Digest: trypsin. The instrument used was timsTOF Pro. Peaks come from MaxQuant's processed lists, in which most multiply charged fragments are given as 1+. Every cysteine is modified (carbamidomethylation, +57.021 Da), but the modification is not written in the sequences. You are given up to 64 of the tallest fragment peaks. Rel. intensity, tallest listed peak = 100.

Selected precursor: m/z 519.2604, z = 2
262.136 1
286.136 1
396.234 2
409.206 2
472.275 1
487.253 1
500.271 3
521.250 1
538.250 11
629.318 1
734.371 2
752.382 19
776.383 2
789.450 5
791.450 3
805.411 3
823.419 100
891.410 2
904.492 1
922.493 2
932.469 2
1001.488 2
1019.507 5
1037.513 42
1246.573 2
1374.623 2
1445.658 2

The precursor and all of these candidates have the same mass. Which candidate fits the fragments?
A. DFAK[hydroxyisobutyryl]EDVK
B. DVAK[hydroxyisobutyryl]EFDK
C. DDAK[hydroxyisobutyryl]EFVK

B, peptide DVAK[hydroxyisobutyryl]EFDK. Matched ions (b and y): 2 for A, 11 for B and 2 for C.

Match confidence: high, 90%
Labelled peaks: 262.136 y2 | 286.136 b3 | 409.206 y3 | 472.275 a4 | 500.271 b4 | 538.250 y4 | 629.318 b5 | 734.371 y5-H2O | 752.382 y5 | 776.383 b6 | 805.411 y6-H2O | 823.419 y6 | 891.410 b7 | 922.493 y7 | 1037.513 p